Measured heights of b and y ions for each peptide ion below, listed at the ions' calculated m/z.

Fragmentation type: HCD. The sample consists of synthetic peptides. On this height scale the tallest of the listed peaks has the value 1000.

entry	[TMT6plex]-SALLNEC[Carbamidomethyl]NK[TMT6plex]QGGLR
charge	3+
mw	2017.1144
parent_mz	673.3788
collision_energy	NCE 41
175.119 [850] y1
288.203 [40] y2
317.202 [370] b1
345.224 [30] y3
388.239 [730] b2
402.246 [220] y4
444.285 [50] y6²⁺
501.323 [1000] b3
530.305 [140] y5
581.322 [80] y8²⁺
614.407 [460] b4
645.843 [40] y9²⁺
702.864 [40] y10²⁺
728.450 [260] b5
744.916 [60] b9²⁺
759.406 [90] y11²⁺
808.945 [60] b10²⁺
815.948 [40] y12²⁺
837.456 [50] b11²⁺
851.467 [40] y13²⁺
857.493 [140] b6
865.967 [50] b12²⁺
1001.605 [40] y7
1017.524 [60] b7
1131.567 [70] b8
1161.636 [60] y8
1290.679 [50] y9
1404.722 [100] y10
1517.806 [70] y11

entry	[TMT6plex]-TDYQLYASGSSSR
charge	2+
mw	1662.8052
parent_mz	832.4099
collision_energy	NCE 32
175.119 [286] y1
331.218 [190] b1
446.245 [1000] b2
493.237 [95] y5
580.269 [143] y6
609.308 [190] b3
651.306 [190] y7
737.367 [476] b4
814.369 [333] y8
850.451 [476] b5
927.453 [190] y9
1013.514 [286] b6
1055.512 [143] y10
1084.551 [190] b7
1171.583 [95] b8
1218.575 [619] y11
1228.605 [48] b9
1315.637 [48] b10
1333.602 [190] y12
1489.701 [95] b12

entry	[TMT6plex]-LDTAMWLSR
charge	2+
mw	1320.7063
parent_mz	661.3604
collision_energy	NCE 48
175.119 [950] y1
262.151 [240] y2
343.254 [280] b1
375.235 [120] y3
458.281 [670] b2
559.329 [540] b3
561.314 [90] y4
630.366 [1000] b4
692.355 [40] y5
761.406 [450] b5
763.392 [60] y6
864.440 [240] y7
947.486 [30] b6
979.467 [50] y8

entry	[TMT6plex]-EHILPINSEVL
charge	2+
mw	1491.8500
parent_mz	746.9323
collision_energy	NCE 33
132.102 [20] y1
231.170 [110] y2
359.213 [40] b1
410.250 [160] b5²⁺
466.792 [150] b6²⁺
496.272 [180] b2
523.813 [260] b7²⁺
567.329 [230] b8²⁺
567.830 [140] y10²⁺
609.356 [410] b3
631.851 [310] b9²⁺
681.385 [40] b10²⁺
722.440 [1000] b4
771.425 [40] y7
819.493 [20] b5
932.577 [100] b6
1046.620 [40] b7
1262.694 [40] b9

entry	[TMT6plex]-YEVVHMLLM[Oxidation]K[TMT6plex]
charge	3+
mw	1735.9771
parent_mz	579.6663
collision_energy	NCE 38
318.701 [30] y3²⁺
376.276 [180] y1
393.234 [20] b1
429.240 [1000] b5²⁺
494.760 [270] b6²⁺
509.293 [30] y6²⁺
522.276 [130] b2
523.311 [140] y2
551.302 [110] b7²⁺
607.844 [20] b8²⁺
621.345 [280] b3
636.395 [130] y3
720.413 [710] b4
749.479 [90] y4
857.472 [60] b5
880.520 [30] y5

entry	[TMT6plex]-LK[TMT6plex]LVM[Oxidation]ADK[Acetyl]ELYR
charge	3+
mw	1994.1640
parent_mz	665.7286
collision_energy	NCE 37
175.119 [560] y1
338.182 [100] y2
343.254 [180] b1
350.760 [470] b2²⁺
407.302 [850] b3²⁺
451.266 [300] y3
456.836 [1000] b4²⁺
530.354 [120] b5²⁺
580.309 [50] y4
623.386 [250] b7²⁺
700.512 [40] b2
708.438 [150] b8²⁺
750.414 [810] y5
772.960 [310] b9²⁺
813.596 [60] b3
826.966 [50] y11²⁺
829.502 [60] b10²⁺
865.441 [160] y6
936.479 [280] y7
1083.514 [60] y8

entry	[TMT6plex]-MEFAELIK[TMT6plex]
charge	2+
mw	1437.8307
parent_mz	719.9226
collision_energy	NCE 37
361.211 [450] b1
376.276 [910] y1
489.360 [440] y2
490.253 [740] b2
602.444 [410] y3
637.322 [420] b3
708.359 [410] b4
731.486 [270] y4
802.524 [320] y5
837.401 [1000] b5
949.592 [270] y6
950.485 [650] b6
1063.570 [330] b7
1078.635 [230] y7

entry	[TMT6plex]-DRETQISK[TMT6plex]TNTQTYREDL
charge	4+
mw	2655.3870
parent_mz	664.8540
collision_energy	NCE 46
132.102 [427] y1
247.129 [207] y2
251.153 [902] b2²⁺
315.674 [329] b3²⁺
345.197 [890] b1
366.198 [232] b4²⁺
430.227 [878] b5²⁺
472.945 [232] b8³⁺
486.769 [281] b6²⁺
501.298 [207] b2
506.628 [317] b9³⁺
530.285 [378] b7²⁺
532.273 [317] y4
544.642 [671] b10³⁺
578.325 [524] b11³⁺
621.011 [585] b12³⁺
654.693 [232] b13³⁺
695.336 [476] y5
708.914 [110] b8²⁺
719.373 [110] y16³⁺
731.389 [402] b4
796.384 [1000] y6
799.423 [317] y11²⁺
816.459 [281] b10²⁺
842.939 [415] y12²⁺
859.447 [378] b5
899.481 [122] y13²⁺
924.442 [415] y7
931.013 [110] b12²⁺
972.531 [146] b6
1025.490 [427] y8
1059.563 [293] b7
1078.555 [122] y16²⁺
1139.533 [268] y9
1240.580 [305] y10

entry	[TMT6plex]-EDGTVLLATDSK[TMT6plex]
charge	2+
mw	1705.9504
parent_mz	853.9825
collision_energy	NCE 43
359.213 [460] b1
376.276 [350] y1
463.308 [960] y2
474.240 [940] b2
531.261 [370] b3
578.335 [150] y3
632.309 [1000] b4
679.382 [190] y4
731.377 [790] b5
750.419 [190] y5
844.461 [490] b6
863.504 [100] y6
957.545 [150] b7
976.588 [60] y7
1028.583 [30] b8

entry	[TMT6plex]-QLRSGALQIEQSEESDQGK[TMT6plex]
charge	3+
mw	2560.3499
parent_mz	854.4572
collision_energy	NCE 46
314.211 [80] b3²⁺
358.229 [430] b1
376.276 [330] y1
421.756 [250] b6²⁺
433.297 [650] y2
471.313 [210] b2
478.298 [240] b7²⁺
542.327 [1000] b8²⁺
561.356 [450] y3
598.869 [160] b9²⁺
627.414 [60] b3
663.391 [250] b10²⁺
676.383 [130] y4
727.420 [90] b11²⁺
763.415 [220] y5
771.467 [60] b5
842.505 [180] b6
892.457 [90] y6
955.589 [240] b7
1021.500 [20] y7
1083.647 [230] b8
1108.532 [50] y8
1196.731 [30] b9
1325.774 [60] b10

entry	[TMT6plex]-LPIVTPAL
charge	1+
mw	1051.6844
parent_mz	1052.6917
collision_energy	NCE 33
203.139 [20] y2
300.192 [220] y3
343.254 [1000] b1
401.239 [130] y4
440.307 [130] b2
553.391 [440] b3
652.460 [550] b4
710.445 [100] y7
753.507 [480] b5
921.597 [30] b7

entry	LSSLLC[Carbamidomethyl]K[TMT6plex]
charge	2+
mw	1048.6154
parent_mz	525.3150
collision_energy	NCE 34
201.123 [130] b2
288.155 [140] b3
376.276 [320] y1
401.239 [90] b4
536.306 [1000] y2
649.390 [670] y3
762.474 [90] y4
849.507 [110] y5
936.539 [40] y6

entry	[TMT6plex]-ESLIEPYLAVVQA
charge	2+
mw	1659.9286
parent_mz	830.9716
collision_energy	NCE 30
218.114 [250] y2
317.182 [150] y3
359.213 [30] b1
416.250 [20] y4
446.245 [60] b2
559.329 [100] b3
672.413 [280] b4
801.456 [1000] b5
898.508 [40] b6
1061.572 [500] b7
1174.656 [120] b8
1245.693 [250] b9
1344.761 [150] b10
1443.830 [50] b11